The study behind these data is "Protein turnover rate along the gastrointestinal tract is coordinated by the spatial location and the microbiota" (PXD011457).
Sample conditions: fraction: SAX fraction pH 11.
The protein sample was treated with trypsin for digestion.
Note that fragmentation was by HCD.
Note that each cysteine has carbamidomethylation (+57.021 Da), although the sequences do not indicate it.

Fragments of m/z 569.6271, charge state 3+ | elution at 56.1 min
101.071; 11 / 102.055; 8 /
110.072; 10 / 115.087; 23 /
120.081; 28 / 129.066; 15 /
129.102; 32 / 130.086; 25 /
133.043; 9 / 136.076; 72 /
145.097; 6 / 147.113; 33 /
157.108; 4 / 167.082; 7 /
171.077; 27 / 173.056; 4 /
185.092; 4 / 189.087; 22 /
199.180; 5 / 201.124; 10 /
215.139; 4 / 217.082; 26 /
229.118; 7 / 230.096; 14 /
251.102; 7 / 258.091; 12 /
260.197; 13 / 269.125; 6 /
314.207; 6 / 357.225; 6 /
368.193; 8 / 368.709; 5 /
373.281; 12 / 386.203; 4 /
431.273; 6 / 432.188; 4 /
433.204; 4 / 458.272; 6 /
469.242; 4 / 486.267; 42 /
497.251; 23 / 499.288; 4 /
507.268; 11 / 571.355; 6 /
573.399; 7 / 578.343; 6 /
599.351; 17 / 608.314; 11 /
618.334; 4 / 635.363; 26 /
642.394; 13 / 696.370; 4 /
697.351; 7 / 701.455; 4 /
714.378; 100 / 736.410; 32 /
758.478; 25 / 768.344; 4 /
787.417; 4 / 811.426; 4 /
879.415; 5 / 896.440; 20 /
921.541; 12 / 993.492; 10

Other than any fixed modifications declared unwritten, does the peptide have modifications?
No modifications to list.

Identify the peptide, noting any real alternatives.
  RSLELDPCTGFQRK [99%]

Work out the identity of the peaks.
- imm. Q, 101.071
- imm. E, 102.055
- imm. F, 120.081
- y1-H2O, 129.102
- y1-NH3, 130.086
- imm. C(cam), 133.043
- y1, 147.113
- SL internal, 201.124
- LD internal, 229.118
- PC-CO internal, 230.096
- PC internal, 258.091
- b3, 357.225
- y6²⁺, 368.709
- y3, 431.273
- a4, 458.272
- b4-NH3, 469.242
- b4, 486.267
- y8²⁺, 497.251
- a5, 571.355
- y4, 578.343
- b5, 599.351
- y5-NH3, 618.334
- y5, 635.363
- b6-H2O, 696.370
- b6-NH3, 697.351
- b6, 714.378
- y6, 736.410
- b7, 811.426
- y7-NH3, 879.415
- y7, 896.440
- y8, 993.492